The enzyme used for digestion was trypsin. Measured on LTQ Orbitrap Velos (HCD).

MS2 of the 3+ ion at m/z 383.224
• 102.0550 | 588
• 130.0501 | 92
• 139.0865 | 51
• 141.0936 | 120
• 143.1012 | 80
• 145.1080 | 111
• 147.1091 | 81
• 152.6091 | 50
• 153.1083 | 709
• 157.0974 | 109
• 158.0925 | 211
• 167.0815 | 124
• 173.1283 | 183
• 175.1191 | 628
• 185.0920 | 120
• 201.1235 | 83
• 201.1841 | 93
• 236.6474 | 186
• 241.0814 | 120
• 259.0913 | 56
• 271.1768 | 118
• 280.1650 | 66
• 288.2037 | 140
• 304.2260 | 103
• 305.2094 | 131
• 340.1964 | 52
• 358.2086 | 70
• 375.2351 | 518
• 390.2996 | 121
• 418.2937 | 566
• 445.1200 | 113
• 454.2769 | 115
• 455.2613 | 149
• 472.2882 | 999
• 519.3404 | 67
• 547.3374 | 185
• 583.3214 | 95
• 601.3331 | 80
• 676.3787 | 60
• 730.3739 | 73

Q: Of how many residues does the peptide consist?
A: Its length is 7 residues.

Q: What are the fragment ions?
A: 102.0550 -> imm E; 157.0974 -> internal PS-CO; 158.0925 -> y1-NH3; 167.0815 -> internal PS-H2O; 173.1283 -> internal SL-CO; 175.1191 -> y1; 185.0920 -> internal PS; 201.1235 -> internal SL; 236.6474 -> y4++; 241.0814 -> internal EE-H2O; 259.0913 -> internal EE; 271.1768 -> y2-NH3; 288.2037 -> y2; 305.2094 -> whole tag; 358.2086 -> y3-NH3; 375.2351 -> y3; 390.2996 -> a1; 418.2937 -> b1; 454.2769 -> y4-H2O; 455.2613 -> y4-NH3; 472.2882 -> y4; 519.3404 -> a2; 547.3374 -> b2; 583.3214 -> y5-H2O; 601.3331 -> y5; 676.3787 -> b3; 730.3739 -> y6

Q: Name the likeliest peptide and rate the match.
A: {"[+304.2054]-LEEPSLR": 0.99}

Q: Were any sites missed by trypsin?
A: There are none.

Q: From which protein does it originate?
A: Dynamin-1-like protein (Dnm1l, O35303, Rattus norvegicus), residues 437 to 443.